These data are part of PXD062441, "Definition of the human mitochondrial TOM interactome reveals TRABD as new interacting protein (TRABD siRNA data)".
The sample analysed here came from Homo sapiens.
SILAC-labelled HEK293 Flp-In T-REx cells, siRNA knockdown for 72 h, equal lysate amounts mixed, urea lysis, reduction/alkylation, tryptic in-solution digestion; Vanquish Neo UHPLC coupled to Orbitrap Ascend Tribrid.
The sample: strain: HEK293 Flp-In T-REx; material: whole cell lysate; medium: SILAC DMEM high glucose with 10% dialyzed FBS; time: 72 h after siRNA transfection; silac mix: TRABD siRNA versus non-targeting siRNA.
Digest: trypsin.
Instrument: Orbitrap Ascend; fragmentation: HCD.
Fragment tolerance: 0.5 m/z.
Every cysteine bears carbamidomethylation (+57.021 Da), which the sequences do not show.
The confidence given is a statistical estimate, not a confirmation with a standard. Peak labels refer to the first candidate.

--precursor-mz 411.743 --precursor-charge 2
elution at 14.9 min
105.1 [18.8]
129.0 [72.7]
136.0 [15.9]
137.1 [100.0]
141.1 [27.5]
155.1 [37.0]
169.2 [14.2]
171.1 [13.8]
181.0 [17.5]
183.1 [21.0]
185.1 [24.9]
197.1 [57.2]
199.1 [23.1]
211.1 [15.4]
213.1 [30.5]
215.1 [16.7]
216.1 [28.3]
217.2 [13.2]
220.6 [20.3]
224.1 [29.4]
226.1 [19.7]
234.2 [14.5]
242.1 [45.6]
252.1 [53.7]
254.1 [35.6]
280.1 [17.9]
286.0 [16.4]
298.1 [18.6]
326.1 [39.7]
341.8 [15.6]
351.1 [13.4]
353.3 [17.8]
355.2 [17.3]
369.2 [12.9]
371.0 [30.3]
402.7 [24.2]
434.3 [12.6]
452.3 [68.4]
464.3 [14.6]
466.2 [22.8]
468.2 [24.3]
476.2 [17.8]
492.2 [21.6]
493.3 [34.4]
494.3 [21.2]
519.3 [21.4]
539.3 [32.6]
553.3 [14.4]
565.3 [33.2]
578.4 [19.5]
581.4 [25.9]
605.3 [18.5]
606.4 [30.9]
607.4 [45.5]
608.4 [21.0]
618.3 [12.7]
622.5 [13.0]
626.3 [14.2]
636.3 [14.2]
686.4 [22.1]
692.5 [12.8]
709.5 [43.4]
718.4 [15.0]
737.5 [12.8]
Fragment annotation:
- y1 +K[Label:13C(6)15N(2)], 155.1
- y4 +PSE, 468.2
- y5 +L, 581.4
- y6 +Q, 709.5
- b2 +IQ, 242.1
- b3 +L, 355.2
- b4 +P, 452.3
- b5 +S, 539.3
- y1-18, 137.1
- b2-18, 224.1
- b4-18, 434.3
- parent-18^2+, 402.7
Hits:
- IQLPSEK[Label:13C(6)15N(2)] | secure, 99%
PTMs: a heavy SILAC label on K7; Formula: C30[13C]6H63N7[15N]2O12; Theoretical neutral mass: 821.4738 Da; Backbone bonds with an ion: 6 of 6; Species: Homo sapiens; Measured neutral mass: 821.471 Da